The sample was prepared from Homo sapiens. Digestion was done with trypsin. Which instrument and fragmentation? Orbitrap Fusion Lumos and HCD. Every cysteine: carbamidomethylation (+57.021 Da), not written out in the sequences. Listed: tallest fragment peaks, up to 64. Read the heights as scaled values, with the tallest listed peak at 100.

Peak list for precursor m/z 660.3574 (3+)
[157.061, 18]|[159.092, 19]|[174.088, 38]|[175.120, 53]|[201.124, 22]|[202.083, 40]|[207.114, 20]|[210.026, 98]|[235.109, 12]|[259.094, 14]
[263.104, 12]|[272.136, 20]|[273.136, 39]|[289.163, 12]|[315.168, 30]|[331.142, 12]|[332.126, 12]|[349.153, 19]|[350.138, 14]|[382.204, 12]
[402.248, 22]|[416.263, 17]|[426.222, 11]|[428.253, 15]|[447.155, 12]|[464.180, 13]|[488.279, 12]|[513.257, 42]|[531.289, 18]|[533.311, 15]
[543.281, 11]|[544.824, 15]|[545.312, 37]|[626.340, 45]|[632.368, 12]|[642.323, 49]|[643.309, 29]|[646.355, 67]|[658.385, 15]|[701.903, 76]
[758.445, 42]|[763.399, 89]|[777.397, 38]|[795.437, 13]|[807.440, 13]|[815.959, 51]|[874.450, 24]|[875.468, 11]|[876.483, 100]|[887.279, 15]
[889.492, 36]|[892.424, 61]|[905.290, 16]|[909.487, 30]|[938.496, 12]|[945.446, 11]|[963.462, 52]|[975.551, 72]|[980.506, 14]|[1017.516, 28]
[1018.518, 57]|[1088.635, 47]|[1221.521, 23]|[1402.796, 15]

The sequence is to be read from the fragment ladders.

The precursor's neutral mass is 1978.050 Da, given m/z 660.3574 and charge 3+.

y series, read from the C-terminus, beginning at water plus a proton (19.018):
y1 175.120: +156.102 = R
y2 289.163: +114.043 = N
y3 426.222: +137.059 = H
y4 513.257: +87.035 = S
y5 626.340: +113.083 = L/I
y6 763.399: +137.059 = H
y7 876.483: +113.084 = L/I
y8 975.551: +99.068 = V
y9 1088.635: +113.084 = L/I
y? 1402.796: +314.161 = a gap, perhaps K + W
How far from the last y ion to MH+? 576.26 = residues not identified by this step

Reading the b ions from the N-terminus, with a proton (1.007) as the start:
b2 202.083: +201.076 = a gap, perhaps N + S
b3 349.153: +147.070 = F
b4 464.180: +115.027 = possibly D

Given the precursor mass, the b ion at 464.180 and the y ion at 1402.796 break bonds that are 113.09 apart: L/I

Result: [201.076]F[115.027]L[314.161]LVLHLSHNR, incomplete where a mass is shown. L stands for leucine or isoleucine, which have the same mass.

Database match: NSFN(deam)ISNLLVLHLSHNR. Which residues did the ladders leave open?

201.076 = NS (calculated 201.075)
115.027 = N(deam) (calculated 115.027)
314.161 = SNL (calculated 314.159)
Total: 1978.038 Da calculated, 1978.050 Da from the precursor.

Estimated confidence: 99%
Marked peaks:
174.088 → a2
175.120 → y1
201.124 → int. IS
202.083 → b2
207.114 → int. SF-CO
235.109 → int. SF
263.104 → int. FN(deam)
272.136 → y2-NH3
289.163 → y2
315.168 → int. ISN
331.142 → b3-H2O
332.126 → b3-NH3
349.153 → b3
350.138 → int. SFN(deam)
382.204 → y6++
426.222 → y3
428.253 → int. ISNL
447.155 → b4-NH3
464.180 → b4
488.279 → y8++
513.257 → y4
544.824 → y9++
626.340 → y5
658.385 → y11++
701.903 → y12++
758.445 → y13++
763.399 → y6
807.440 → y14-NH3++
815.959 → y14++
876.483 → y7
889.492 → y15++
975.551 → y8
1088.635 → y9
1402.796 → y12